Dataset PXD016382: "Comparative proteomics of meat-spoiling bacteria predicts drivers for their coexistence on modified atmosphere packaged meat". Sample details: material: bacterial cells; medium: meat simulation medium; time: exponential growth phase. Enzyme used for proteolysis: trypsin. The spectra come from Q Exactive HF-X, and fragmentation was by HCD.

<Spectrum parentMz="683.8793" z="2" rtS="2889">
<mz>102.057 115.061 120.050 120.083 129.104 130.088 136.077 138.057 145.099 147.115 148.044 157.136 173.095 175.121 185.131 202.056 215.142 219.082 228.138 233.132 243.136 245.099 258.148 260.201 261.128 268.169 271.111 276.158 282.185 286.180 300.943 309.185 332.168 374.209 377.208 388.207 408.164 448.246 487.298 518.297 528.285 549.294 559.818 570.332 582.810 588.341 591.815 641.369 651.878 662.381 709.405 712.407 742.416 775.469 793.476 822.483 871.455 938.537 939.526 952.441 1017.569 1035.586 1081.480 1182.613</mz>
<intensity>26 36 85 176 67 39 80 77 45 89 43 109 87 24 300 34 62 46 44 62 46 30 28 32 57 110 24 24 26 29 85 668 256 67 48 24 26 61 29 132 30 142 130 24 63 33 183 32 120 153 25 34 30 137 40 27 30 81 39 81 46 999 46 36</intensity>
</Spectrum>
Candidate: LAM(+15.99)PYLLTATEK
Est. probability: 99%
Other candidates: n/a
Formula: C62H103N13O19S; Theoretical neutral mass: 1365.7214 Da; Matched intensity: 67%
Fragment ions: y1 +K = 147.12; y2 +E = 276.16; y3 +T = 377.21; y4 +A = 448.25; y5 +T = 549.29; y6 +L = 662.38; y7 +L = 775.47; y8 +Y = 938.54; y9 +P = 1035.59; y9^2 = 518.30; y10 +M(+15.99) = 1182.61; y10^2 = 591.82; b2 +LA = 185.13; b3 +M(+15.99) = 332.17; y1-18 = 129.10; y1-17 = 130.09; y2-18 = 258.15; y9-18 = 1017.57; y10-64^2 = 559.82; y10-18^2 = 582.81; b3-64 = 268.17; b5-64 = 528.29; a2 = 157.14; precursor-64^2 = 651.88; int. TA-28 = 145.10; int. TA = 173.10; int. LT = 215.14; int. AM(+15.99) = 219.08; int. PY-28 = 233.13; int. M(+15.99)P = 245.10; int. PY = 261.13; int. LTA = 286.18; int. M(+15.99)PY = 408.16; int. PYLL = 487.30; immonium E = 102.06; immonium Y = 136.08